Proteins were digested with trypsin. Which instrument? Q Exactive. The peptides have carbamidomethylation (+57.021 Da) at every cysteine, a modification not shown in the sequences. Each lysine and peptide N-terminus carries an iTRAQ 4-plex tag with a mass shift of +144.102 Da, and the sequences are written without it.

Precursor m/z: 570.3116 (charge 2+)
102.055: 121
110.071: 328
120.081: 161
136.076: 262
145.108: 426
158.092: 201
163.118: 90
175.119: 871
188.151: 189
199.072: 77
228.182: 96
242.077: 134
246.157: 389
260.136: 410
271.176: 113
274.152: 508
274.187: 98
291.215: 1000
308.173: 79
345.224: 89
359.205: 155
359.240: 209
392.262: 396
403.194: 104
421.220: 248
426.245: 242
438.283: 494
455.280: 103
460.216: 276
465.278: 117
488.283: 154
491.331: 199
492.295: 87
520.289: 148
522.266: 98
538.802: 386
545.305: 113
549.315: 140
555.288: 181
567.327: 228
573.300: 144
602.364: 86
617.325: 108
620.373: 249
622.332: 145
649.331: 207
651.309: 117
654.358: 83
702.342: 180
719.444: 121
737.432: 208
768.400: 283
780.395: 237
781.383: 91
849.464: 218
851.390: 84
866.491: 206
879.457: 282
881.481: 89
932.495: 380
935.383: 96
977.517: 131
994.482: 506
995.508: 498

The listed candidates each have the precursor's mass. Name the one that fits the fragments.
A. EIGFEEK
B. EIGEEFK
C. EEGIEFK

C, that is, EEGIEFK. Ion types: b and y; matched: 3 for A, 7 for B and 9 for C.

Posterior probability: 0.99
Peak assignments: 102.055 = imm E, 120.081 = imm F, 145.108 = cleaved tag, 246.157 = a1, 274.152 = b1, 274.187 = y1-NH3, 291.215 = y1, 403.194 = b2, 438.283 = y2, 460.216 = b3, 545.305 = a4, 549.315 = y3-H2O, 555.288 = b4-H2O, 567.327 = y3, 573.300 = b4, 702.342 = b5, 737.432 = y5